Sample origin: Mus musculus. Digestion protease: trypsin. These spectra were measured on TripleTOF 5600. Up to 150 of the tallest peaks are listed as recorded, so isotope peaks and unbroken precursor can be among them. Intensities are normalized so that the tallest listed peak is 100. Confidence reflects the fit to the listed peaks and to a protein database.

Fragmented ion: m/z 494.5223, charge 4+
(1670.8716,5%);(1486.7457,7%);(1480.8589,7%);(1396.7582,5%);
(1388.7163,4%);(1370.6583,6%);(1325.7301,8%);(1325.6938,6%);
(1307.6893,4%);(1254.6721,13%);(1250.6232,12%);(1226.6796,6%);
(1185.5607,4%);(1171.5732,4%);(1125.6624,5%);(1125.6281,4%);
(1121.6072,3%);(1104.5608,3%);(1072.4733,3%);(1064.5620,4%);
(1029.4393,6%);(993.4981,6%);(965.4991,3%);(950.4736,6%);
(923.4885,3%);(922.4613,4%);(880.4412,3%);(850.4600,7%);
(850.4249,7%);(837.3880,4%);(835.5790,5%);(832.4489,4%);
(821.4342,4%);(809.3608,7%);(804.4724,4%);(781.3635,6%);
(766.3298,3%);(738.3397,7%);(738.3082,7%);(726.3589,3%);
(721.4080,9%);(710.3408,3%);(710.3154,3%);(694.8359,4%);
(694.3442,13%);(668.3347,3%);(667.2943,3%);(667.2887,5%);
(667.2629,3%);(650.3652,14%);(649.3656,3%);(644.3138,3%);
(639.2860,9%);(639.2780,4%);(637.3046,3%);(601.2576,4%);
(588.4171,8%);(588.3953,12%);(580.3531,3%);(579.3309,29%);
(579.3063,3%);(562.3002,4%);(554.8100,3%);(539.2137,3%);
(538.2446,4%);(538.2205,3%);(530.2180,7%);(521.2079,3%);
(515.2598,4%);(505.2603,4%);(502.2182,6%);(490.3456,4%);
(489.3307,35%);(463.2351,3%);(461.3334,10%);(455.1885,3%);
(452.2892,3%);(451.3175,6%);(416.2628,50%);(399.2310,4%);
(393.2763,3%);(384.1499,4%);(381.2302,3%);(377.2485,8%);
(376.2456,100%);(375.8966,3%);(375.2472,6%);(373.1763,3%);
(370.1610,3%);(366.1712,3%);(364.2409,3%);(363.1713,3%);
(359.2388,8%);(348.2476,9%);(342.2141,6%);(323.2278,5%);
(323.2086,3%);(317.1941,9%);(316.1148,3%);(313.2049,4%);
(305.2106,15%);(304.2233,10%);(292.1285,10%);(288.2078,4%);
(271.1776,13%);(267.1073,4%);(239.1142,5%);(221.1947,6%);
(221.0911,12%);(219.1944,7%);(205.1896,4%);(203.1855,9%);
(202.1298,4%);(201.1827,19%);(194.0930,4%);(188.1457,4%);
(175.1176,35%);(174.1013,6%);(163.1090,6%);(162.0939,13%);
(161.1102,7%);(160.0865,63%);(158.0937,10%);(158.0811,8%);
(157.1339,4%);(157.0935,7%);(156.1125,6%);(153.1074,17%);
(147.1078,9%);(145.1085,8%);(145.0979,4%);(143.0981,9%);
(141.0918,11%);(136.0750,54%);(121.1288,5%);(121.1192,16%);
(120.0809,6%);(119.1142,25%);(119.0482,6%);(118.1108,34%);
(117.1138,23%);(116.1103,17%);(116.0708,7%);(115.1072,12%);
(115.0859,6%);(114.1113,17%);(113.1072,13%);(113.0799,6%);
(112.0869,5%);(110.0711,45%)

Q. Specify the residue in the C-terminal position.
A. The residue is arginine (R).

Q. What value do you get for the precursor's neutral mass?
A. Applying (m/z − 1.00728) × 4 yields 1974.060 Da.

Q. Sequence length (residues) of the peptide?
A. Number of residues: 15.

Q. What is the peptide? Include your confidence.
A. [iTRAQ8plex]-ALVHERDEAAYGALR (confidence 99%)

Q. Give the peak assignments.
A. 110.0711 Imm-H, 112.0869 Imm-R-NH3, 113.1072 reporter ion, 114.1113 reporter ion, 115.1072 reporter ion, 116.1103 reporter ion, 117.1138 reporter ion, 118.1108 reporter ion, 119.1142 reporter ion, 121.1192 reporter ion, 136.0750 Imm-Y, 158.0937 y1-NH3, 175.1176 y1, 221.0911 int YG, 239.1142 int HE-CO, 267.1073 int HE, 271.1776 y2-NH3, 288.2078 y2, 292.1285 int AYG, 305.2106 cleaved tag, 316.1148 int DEA, 342.2141 y3-NH3, 359.2388 y3, 376.2456 b1, 377.2485 b1 isotope, 399.2310 y4-NH3, 416.2628 y4, 461.3334 a2, 463.2351 y12+++, 489.3307 b2, 530.2180 int ERDE, 554.8100 b7-NH3++, 562.3002 y5-NH3, 579.3309 y5, 588.3953 b3, 650.3652 y6, 694.3442 y12++, 721.4080 y7, 850.4249 y8, 1104.5608 y10-NH3, 1125.6281 b7, 1226.6796 a8, 1250.6232 y11, 1254.6721 b8, 1307.6893 b9-H2O, 1325.6938 b9, 1370.6583 y12-NH3, 1396.7582 b10, 1486.7457 y13, 1670.8716 b13-NH3

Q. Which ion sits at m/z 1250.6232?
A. The signal at m/z 1250.6232 is annotated y11: the last 11 residues (ERDEAAYGALR), charge 1+.

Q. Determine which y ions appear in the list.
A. y1, y2, y3, y4, y5, y6, y7, y8, y11, y12 and y13.

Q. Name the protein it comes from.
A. Proteasome activator complex subunit 2 (Psme2, P97372), residues 189 to 203.

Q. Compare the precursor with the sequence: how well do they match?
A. Calc. m/z 494.5220, error +0.6 ppm.